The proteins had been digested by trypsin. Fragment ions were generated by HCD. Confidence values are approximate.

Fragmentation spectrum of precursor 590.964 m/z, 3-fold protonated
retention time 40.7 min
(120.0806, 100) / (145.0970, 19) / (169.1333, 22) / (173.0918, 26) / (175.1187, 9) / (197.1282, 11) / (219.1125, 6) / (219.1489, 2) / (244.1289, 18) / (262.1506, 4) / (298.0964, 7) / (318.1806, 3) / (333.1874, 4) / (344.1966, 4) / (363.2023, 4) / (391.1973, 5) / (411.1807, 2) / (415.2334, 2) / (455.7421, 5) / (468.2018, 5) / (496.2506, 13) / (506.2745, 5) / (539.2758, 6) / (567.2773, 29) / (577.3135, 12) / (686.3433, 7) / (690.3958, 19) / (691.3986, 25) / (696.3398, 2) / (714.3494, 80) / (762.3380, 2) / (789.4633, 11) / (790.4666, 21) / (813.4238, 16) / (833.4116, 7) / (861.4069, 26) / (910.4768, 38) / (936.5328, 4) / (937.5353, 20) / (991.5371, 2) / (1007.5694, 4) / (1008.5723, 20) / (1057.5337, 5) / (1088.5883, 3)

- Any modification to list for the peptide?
  Yes, it bears carbamidomethylation on C2.

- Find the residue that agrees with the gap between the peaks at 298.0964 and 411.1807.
  That is a gap of 113.0843, so it matches leucine or isoleucine (L/I) (residue mass 113.0841).

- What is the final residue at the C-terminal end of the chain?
  R (arginine).

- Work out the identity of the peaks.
  120.0806 [immonium F], 169.1333 [int. PV-CO], 175.1187 [y1], 197.1282 [int. PV], 219.1125 [int. FA], 262.1506 [y2], 298.0964 [b2], 318.1806 [int. VFA], 333.1874 [y3], 344.1966 [int. FPV], 411.1807 [b3], 415.2334 [int. PVFA], 455.7421 [y8++], 468.2018 [b4], 496.2506 [y4], 813.4238 [y7], 833.4116 [a7], 861.4069 [b7], 910.4768 [y8], 1057.5337 [b9]

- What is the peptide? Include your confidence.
  HC[Carbamidomethyl]LGVFFPVFAYASR
Estimated probability: 99%

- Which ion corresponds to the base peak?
  It is immonium F at m/z 120.0806: the immonium ion of phenylalanine.

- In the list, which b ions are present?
  b2, b3, b4, b7 and b9.